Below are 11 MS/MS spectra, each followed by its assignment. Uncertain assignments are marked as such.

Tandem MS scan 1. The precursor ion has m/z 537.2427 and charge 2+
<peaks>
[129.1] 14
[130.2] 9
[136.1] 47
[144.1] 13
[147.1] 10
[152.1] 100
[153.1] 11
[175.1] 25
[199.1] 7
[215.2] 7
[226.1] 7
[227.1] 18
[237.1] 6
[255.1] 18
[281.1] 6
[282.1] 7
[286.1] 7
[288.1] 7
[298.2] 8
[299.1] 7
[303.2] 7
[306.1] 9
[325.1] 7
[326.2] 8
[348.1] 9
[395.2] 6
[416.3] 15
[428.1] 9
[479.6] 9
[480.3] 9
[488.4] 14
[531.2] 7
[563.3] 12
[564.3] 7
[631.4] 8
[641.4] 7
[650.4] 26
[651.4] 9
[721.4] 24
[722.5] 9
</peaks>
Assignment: GS[+79.9663]QASFLQR
Match confidence: confident, 99%
Fragment annotation:
650.4 y(5)
175.1 y(1)
721.4 y(6)
255.1 b(3)-H3PO4
416.3 y(3)
488.4 p-H3PO4²⁺
563.3 y(4)
722.5 y(6) iso1
651.4 y(5) iso1
326.2 b(4)-H3PO4
325.1 a(3)
303.2 y(2)
282.1 y(4)²⁺
286.1 y(2)-NH3

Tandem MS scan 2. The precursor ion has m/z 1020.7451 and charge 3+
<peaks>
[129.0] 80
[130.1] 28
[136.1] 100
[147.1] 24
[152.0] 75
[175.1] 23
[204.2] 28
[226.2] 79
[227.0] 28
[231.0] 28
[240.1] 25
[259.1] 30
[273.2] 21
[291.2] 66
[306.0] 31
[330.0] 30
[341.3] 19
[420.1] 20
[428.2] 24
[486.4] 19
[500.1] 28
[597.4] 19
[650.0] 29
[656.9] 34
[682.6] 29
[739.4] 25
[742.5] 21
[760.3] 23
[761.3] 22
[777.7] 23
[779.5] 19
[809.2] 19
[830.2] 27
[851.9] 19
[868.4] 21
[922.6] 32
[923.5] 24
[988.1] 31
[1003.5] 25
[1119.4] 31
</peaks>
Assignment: not identified

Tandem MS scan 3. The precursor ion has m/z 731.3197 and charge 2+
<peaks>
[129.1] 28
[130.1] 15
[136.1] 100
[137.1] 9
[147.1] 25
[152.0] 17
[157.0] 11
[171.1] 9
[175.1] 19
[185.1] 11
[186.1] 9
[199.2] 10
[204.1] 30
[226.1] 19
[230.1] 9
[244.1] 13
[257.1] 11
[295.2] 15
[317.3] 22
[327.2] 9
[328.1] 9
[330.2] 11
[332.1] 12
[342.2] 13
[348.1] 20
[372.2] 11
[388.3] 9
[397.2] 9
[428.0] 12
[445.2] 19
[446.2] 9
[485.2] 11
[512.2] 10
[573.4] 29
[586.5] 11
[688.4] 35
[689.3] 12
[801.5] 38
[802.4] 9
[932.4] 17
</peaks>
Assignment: SSS[+79.9663]STMLDGAGALGK
Match confidence: leaning, 70%
Not ruled out: SS[+79.9663]SSTMLDGAGALGK (doubtful, 15%); SSSS[+79.9663]TMLDGAGALGK (doubtful, 10%)
Same sequence; the site is what is uncertain.
Fragment annotation under the best match:
801.5 y(9)
688.4 y(8)
204.1 y(2)
573.4 y(7)
129.1 y(1)-H2O
147.1 y(1) or a(2)
317.3 y(3)
445.2 y(5)
175.1 b(2)
932.4 y(10)
342.2 b(3)
244.1 b(3)-H3PO4
689.3 y(8) iso1
157.0 b(2)-H2O
512.2 b(5)-H2O
388.3 y(4)
802.4 y(9) iso1

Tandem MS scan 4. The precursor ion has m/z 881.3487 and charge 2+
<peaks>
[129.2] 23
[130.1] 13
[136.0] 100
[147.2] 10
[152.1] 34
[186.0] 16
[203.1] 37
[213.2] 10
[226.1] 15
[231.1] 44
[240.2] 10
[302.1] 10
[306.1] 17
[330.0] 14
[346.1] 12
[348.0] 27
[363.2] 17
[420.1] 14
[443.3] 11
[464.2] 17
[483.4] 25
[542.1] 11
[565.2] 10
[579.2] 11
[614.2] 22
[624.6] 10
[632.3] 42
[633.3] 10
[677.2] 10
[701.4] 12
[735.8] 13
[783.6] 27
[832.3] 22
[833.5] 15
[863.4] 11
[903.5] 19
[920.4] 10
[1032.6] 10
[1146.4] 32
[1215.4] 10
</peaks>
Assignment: TEANSEEAMS[+79.9663]PATSEK
Match confidence: confident, 99%
Fragment annotation:
231.1 b(2)
632.3 y(6)
203.1 a(2)
129.2 y(1)-H2O
614.2 b(6)-H2O
903.5 y(9)-H3PO4
464.2 y(4)
363.2 y(3)
701.4 y(7)-H3PO4
346.1 y(3)-NH3
147.2 y(1)
302.1 b(3)
633.3 y(6) iso1
213.2 b(2)-H2O

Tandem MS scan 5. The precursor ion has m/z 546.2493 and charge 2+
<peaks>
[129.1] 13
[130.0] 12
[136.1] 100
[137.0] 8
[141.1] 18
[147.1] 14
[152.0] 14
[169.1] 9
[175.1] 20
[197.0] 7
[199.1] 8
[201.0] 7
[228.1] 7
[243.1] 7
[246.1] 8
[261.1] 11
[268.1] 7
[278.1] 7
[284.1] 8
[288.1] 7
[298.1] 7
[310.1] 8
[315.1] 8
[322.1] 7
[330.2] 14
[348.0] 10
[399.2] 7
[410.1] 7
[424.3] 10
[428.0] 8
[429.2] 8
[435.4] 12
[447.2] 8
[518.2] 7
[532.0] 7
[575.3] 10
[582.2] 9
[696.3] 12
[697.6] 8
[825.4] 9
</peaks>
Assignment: no reliable match

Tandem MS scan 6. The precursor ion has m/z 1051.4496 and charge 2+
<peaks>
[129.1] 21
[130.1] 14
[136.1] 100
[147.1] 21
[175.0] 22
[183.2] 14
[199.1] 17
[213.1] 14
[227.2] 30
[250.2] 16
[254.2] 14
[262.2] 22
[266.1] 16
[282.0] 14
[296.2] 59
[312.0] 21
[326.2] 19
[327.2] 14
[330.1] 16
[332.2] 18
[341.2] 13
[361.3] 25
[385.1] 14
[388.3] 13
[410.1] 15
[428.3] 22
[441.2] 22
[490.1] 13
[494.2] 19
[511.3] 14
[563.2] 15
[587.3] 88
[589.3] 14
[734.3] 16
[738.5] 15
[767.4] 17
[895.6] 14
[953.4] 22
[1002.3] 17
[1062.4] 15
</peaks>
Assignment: S[+79.9663]PENTSSSVAVDNFPEVDK
Match confidence: doubtful, 30%
Not ruled out: SPENTSSS[+79.9663]VAVDNFPEVDK (doubtful, 25%); SPENTSS[+79.9663]SVAVDNFPEVDK (doubtful, 20%); SPENTS[+79.9663]SSVAVDNFPEVDK (doubtful, 15%)
Same sequence; the site is what is uncertain.
Fragment annotation under the best match:
587.3 y(5)
296.2 b(3)-H3PO4
361.3 y(3)
262.2 y(2)
147.1 y(1)
129.1 y(1)-H2O
734.3 y(6)
410.1 b(4)-H3PO4
1062.4 y(9)
511.3 b(5)-H3PO4
490.1 b(4)-H2O

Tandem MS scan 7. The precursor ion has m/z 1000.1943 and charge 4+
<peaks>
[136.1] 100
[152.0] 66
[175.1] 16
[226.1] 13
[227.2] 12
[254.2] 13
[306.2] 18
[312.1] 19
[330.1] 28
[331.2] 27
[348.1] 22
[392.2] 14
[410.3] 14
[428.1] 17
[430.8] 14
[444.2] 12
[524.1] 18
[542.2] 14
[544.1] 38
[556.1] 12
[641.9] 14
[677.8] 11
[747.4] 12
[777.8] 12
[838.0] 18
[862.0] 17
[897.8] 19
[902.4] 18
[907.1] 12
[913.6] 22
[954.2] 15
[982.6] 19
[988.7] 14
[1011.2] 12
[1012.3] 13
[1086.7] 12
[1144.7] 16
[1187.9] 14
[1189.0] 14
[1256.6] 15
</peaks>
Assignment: no peptide assigned

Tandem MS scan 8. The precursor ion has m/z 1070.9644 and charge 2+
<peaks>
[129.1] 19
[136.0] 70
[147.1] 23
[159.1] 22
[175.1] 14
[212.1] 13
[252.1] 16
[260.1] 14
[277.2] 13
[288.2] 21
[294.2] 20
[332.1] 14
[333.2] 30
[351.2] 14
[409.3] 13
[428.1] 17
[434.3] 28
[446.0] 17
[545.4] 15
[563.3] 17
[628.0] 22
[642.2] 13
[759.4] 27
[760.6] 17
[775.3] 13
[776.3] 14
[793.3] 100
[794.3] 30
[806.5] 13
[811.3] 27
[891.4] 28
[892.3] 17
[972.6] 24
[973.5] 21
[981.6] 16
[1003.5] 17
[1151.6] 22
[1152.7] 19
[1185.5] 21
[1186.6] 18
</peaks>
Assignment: no peptide assigned

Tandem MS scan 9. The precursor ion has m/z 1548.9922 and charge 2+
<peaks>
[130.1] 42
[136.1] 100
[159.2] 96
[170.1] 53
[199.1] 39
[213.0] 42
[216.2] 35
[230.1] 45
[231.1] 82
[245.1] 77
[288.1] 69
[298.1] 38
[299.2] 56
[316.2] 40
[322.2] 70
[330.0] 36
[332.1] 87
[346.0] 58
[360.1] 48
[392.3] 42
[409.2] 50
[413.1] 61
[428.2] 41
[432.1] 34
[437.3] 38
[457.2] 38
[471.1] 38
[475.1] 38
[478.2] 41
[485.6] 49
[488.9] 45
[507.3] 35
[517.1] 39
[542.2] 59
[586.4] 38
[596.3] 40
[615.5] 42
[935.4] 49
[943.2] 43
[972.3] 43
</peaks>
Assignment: no peptide assigned

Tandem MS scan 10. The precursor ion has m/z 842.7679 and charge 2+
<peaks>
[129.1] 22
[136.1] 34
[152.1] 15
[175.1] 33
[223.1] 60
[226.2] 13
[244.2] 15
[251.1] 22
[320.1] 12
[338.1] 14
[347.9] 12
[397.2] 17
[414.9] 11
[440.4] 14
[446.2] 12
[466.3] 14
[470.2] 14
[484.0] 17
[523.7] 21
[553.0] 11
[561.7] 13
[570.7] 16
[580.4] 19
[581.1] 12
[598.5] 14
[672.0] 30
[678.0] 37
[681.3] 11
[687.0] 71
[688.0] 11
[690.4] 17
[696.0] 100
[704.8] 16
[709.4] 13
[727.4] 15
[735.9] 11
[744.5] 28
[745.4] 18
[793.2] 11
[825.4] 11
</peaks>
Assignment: no peptide assigned

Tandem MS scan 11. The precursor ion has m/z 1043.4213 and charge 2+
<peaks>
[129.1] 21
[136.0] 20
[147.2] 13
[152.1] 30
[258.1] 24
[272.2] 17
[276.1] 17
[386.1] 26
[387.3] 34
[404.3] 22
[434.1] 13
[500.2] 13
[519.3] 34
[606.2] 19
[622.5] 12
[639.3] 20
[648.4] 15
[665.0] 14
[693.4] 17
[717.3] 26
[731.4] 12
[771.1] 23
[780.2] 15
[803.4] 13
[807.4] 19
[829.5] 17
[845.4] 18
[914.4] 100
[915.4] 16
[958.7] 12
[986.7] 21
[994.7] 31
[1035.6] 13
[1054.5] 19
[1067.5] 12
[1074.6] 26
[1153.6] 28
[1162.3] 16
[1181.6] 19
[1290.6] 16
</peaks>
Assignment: DSEDNRQS[+79.9663]PAVNSSDQEK
Match confidence: fairly confident, 95%
Fragment annotation:
914.4 b(8)-H3PO4
519.3 y(4)
994.7 p-H3PO4²⁺
1074.6 y(10)
717.3 b(6)
258.1 y(2)-H2O
404.3 y(3)
129.1 y(1)-H2O
606.2 y(5)
807.4 y(7)
1181.6 b(11)-H3PO4
845.4 b(7)
276.1 y(2)
693.4 y(6)
915.4 b(8)-H3PO4 iso1
648.4 b(12)-H3PO4²⁺
147.2 y(1)

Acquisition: Organism: Mus musculus. MS instrument: Orbitrap Fusion Lumos. Fragments were measured at unit resolution, so match them within 0.5 m/z.